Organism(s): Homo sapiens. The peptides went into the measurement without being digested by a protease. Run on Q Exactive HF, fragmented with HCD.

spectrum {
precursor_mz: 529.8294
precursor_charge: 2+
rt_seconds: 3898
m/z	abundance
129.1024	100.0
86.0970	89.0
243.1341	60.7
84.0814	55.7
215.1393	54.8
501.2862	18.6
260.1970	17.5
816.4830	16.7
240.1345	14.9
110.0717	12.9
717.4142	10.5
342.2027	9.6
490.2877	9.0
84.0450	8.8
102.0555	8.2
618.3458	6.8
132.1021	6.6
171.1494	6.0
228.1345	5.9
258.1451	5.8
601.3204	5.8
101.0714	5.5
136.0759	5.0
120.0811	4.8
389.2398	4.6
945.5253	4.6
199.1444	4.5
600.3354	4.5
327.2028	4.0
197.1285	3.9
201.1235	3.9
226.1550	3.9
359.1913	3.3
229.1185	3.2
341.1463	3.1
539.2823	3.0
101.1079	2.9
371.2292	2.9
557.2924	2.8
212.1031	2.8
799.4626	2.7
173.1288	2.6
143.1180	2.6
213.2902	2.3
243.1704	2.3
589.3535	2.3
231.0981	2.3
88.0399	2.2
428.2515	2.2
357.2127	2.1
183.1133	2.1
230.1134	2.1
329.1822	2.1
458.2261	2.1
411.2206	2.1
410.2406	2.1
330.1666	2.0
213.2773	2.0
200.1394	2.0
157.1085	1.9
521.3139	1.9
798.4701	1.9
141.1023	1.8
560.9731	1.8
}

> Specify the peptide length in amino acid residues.
Residues: 9.

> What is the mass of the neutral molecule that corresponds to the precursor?
1057.644 Da. Working: subtract the proton mass 1.00728 from the m/z, then multiply by 2.

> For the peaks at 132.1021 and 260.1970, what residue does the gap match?
The separation is 128.0949, consistent with lysine (K) at residue mass 128.0950.

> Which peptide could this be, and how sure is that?
KEVISLEKL - probable or KEIVTLDKL - outside chance
Another sequence also explains some of the peaks.

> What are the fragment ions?
Imm-L/I = 86.0970; Imm-K-NH3 = 84.0814; y2 = 260.1970; b2-H2O = 240.1345; int(EVI) = 342.2027; Imm-E-H2O = 84.0450; Imm-E = 102.0555; y1 = 132.1021; b2 = 258.1451; y3 = 389.2398; a1 = 101.1079; y3-H2O = 371.2292; b7 = 799.4626; y2-NH3 = 243.1704; y5 = 589.3535; b3 = 357.2127; int(SLE) = 330.1666; precursor-NH3^2 = 521.3139

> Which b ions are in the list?
b2, b3 and b7.

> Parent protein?
Gigaxonin (GAN, Q9H2C0), residues 179 to 187.

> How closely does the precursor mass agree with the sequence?
Error +5.6 ppm vs. calculated m/z 529.8264.